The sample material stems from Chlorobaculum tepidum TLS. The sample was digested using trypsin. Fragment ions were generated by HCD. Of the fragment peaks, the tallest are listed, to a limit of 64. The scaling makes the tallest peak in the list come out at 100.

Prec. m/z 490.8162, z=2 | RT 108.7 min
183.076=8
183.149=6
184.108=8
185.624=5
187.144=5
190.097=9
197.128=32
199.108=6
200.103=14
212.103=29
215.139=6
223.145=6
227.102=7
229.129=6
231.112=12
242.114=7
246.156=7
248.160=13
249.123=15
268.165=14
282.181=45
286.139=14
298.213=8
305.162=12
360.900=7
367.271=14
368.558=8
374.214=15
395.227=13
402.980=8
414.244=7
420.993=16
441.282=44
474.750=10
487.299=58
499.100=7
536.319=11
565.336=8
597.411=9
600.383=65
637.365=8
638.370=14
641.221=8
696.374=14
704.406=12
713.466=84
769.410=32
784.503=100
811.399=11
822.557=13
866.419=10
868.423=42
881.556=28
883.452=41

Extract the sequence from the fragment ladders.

Precursor record: m/z 490.8162 | charge 2+ | neutral mass 979.618 Da.

The y ions, taken from the C-terminus, build up from water plus a proton (19.018):
y2 246.156: +227.138 = a gap consistent with A + R, or L/I + N, or Q + V
y3 374.214: +128.058 = Q
y4 487.299: +113.085 = L/I
y5 600.383: +113.084 = L/I
y6 713.466: +113.083 = L/I
y7 784.503: +71.037 = A
y8 881.556: +97.053 = P
Delta mass, final y ion to intact peptide (MH+): 99.07 = V

From a start of one proton (1.007), the b ions read from the N-terminal end:
b2 197.128: +196.121 = a gap consistent with P + V
b3 268.165: +71.037 = A

The steps fix VPALLLQ(227.138 Da), where a mass stands for residues that they leave open. Read L as L or I.

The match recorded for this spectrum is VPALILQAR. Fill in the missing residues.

The gap of 227.138 is AR, calculated 227.138.
Whole peptide: calculated 979.618 Da, measured 979.618.

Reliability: 99%
Peak identities: 197.128 [b(2)], 200.103 [int(QA)], 229.129 [y(2)-NH3], 246.156 [y(2)], 268.165 [b(3)], 282.181 [int(PAL)], 298.213 [int(ALI)], 374.214 [y(3)], 441.282 [y(8)++], 487.299 [y(4)], 600.383 [y(5)], 713.466 [y(6)], 784.503 [y(7)], 881.556 [y(8)]
Probable second peptide in the scan: IGDMGLFTK (2+, m/z 491.26): 248.160 [y(2)], 286.139 [b(3)], 395.227 [y(3)], 565.336 [y(5)], 696.374 [y(6)], 811.399 [y(7)], 868.423 [y(8)]